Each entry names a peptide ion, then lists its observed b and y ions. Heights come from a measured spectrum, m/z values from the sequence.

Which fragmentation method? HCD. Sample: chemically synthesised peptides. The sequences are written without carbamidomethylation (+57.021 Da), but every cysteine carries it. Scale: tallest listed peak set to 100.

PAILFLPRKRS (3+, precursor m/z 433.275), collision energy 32
> 169.097   21 [b2]
> 282.181   4 [b3]
> 378.746   4 [y6++]
> 452.280   12 [y7++]
> 508.822   35 [y8++]
> 565.364   57 [y9++]
> 600.882   100 [y10++]
> 756.484   2 [y6]
> 903.552   3 [y7]

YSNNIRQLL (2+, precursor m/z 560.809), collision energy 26
> 132.102   34 [y1]
> 245.186   27 [y2]
> 251.103   35 [b2]
> 438.720   48 [b7++]
> 479.188   15 [b4]
> 495.262   38 [b8++]
> 529.346   62 [y4]
> 642.430   31 [y5]
> 748.374   24 [b6]
> 756.473   42 [y6]
> 870.516   100 [y7]
> 876.432   48 [b7]
> 957.548   76 [y8]
> 989.516   38 [b8]

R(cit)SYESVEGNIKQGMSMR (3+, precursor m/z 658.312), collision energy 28
> 175.119   4 [y1]
> 245.124   4 [b2]
> 393.191   3 [y3]
> 419.207   5 [y7++]
> 561.281   19 [y10++]
> 581.253   11 [y5]
> 625.803   32 [y11++]
> 675.337   25 [y12++]
> 709.312   18 [y6]
> 718.853   100 [y13++]
> 783.374   64 [y14++]
> 837.407   12 [y7]
> 864.906   43 [y15++]
> 899.909   4 [b16++]
> 908.422   23 [y16++]
> 950.491   1 [y8]
> 1121.555   5 [y10]
> 1250.598   4 [y11]

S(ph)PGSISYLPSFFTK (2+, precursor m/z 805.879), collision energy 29
> 147.113   5 [y1]
> 248.160   9 [y2]
> 265.058   13 [b2]
> 322.080   10 [b3]
> 395.229   11 [y3]
> 409.112   9 [b4]
> 522.196   1 [b5]
> 542.297   5 [y4]
> 629.329   4 [y5]
> 645.342   2 [y11++]
> 722.380   14 [y13++]
> 726.382   100 [y6]
> 839.466   34 [y7]
> 1002.529   31 [y8]
> 1089.562   98 [y9]
> 1202.646   27 [y10]
> 1289.678   51 [y11]
> 1346.699   8 [y12]